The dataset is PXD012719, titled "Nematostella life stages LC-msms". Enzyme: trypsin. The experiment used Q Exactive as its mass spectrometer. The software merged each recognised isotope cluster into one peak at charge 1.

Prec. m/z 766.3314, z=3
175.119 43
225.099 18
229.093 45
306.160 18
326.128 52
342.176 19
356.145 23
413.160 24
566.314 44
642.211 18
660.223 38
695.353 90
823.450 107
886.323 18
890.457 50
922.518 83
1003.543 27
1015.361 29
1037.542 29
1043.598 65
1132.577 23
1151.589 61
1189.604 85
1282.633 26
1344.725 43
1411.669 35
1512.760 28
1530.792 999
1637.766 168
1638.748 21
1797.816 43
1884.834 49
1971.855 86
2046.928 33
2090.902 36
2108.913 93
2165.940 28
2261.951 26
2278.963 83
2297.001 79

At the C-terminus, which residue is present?
Arginine (R)

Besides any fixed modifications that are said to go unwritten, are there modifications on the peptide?
Yes, the peptide is modified: carbamidomethylation on C6.

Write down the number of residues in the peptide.
It contains 19 residues.

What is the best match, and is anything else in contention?
MGHSSC[+57.0215]PEEMNDVKEFIMR (0.99)

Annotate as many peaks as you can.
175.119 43 y1
225.099 18 int HS
229.093 45 ?
306.160 18 y2
326.128 52 b3
342.176 19 ?
356.145 23 int PEE
413.160 24 b4
566.314 44 y4
642.211 18 b6-18
660.223 38 b6
695.353 90 y5
823.450 107 y6
886.323 18 b8
890.457 50 ?
922.518 83 y7
1003.543 27 ?
1015.361 29 b9
1037.542 29 y8
1043.598 65 ?
1132.577 23 ?
1151.589 61 y9
1189.604 85 ?
1282.633 26 y10
1344.725 43 ?
1411.669 35 y11
1512.760 28 ?
1530.792 999 ?
1637.766 168 y13
1638.748 21 ?
1797.816 43 ?
1884.834 49 y15
1971.855 86 y16
2046.928 33 ?
2090.902 36 y17-18
2108.913 93 y17
2165.940 28 y18
2261.951 26 ?
2278.963 83 ?
2297.001 79 ?

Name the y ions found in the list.
y1, y2, y4, y5, y6, y7, y8, y9, y10, y11, y13, y15, y16, y17 and y18.